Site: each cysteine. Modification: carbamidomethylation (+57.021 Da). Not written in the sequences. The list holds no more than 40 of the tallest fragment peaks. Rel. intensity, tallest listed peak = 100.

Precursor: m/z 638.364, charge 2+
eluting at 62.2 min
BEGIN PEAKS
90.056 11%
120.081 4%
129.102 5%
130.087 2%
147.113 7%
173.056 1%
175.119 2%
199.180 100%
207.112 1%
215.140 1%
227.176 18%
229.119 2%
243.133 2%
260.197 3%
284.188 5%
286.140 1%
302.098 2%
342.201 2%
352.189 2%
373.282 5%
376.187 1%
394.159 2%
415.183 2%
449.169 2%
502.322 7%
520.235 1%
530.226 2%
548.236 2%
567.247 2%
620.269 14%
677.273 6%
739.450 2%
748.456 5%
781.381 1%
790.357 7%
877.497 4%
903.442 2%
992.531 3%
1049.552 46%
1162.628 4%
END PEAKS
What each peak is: 147.113 y1, 260.197 y2, 373.282 y3, 502.322 y4, 748.456 y6, 877.497 y7, 992.531 y8, 1049.552 y9, 1162.628 y10, 227.176 b2, 903.442 b8, 129.102 y1-H2O, 130.087 y1-NH3, 199.180 a2, 173.056 internal-GD, 215.140 internal-EL-CO, 229.119 internal-VE, 243.133 internal-EL, 286.140 internal-IGD, 302.098 internal-GDE, 342.201 internal-VEL, 376.187 internal-EFV, 415.183 internal-IGDE, 449.169 internal-GDEF, 120.081 imm F
Top hit: LIGDEFVELLK (confidence 0.99)
PTMs: none
Monoisotopic mass: 1274.7122 Da
Intensity explained: 79%
Cleavages seen: 9 of 10
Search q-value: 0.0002
Protein: MotA/TolQ/ExbB proton channel family protein (MXAN_4669, Q1D3D8)
Residues: 201-211
Species: Myxococcus xanthus
Order not fixed by the main ion series: F6-V7

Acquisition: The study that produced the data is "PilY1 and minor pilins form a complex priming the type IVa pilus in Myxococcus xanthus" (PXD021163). Sample from Myxococcus xanthus DK 1622. Sample conditions: strain: DK1622 derivative. The protein sample was treated with trypsin for digestion. Data were collected on Q Exactive.